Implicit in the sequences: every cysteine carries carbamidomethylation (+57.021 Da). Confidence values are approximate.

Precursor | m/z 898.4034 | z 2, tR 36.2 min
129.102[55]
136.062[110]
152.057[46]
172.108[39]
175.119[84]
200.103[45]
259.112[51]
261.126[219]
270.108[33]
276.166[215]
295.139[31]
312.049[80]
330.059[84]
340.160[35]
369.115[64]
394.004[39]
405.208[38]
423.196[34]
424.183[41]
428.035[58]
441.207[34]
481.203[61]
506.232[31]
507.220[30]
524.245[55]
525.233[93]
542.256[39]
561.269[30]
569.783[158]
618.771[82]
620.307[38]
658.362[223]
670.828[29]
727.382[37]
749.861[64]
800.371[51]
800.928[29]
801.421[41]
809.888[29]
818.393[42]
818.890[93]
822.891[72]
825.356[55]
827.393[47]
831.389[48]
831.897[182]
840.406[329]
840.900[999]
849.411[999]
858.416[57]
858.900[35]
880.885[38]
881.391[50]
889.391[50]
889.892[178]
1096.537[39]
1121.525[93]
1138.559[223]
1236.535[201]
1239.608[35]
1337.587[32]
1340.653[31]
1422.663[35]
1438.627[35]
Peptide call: QASATTPGQES(ph)PRETR 0.99
Error: +1.4 ppm
Share of listed intensity explained: 47%
Bond coverage: 9 of 15
Protein: Zinc finger piccolo-type domain-containing protein (EGK_11633, G7MIM0)
Residues: 70-85
Organism: Macaca mulatta
Observed mass: 1794.792 Da
Order not fixed by the main ion series: Q1-A2, S3-A4, P7-E10, P12-R13
Identified fragments: precursor-H3PO4^2 849.411, y10-H3PO4 1138.559, y5 658.362, y2 276.166, y10 1236.535, precursor-NH3^2 889.892, y10-H3PO4^2 569.783, y1 175.119, y10^2 618.771, y14-H3PO4^2 749.861, y6 825.356, precursor-H2O^2 889.391, b2 200.103, a2 172.108, b6-H2O 542.256, y11-H3PO4^2 620.307, y3 405.208, y6-H3PO4 727.382, b14-H3PO4 1422.663, y11-H3PO4 1239.608, b4-H2O 340.160, y12 1438.627, b5-H2O 441.207, b3-NH3 270.108, y11 1337.587, y12-H3PO4 1340.653, y12-H3PO4^2 670.828

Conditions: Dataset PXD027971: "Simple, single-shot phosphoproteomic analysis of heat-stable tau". Species in the dataset: Macaca mulatta and Rattus norvegicus. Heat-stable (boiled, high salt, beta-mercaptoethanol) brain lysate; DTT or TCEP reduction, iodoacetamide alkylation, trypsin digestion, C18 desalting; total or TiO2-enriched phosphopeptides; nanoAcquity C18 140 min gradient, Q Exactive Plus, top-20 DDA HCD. Sample details: material: dorsolateral prefrontal cortex; time: 28.6 years of age; age group: aged; extract: heat-stable fraction, TiO2 phosphopeptide enrichment. Digestion: trypsin.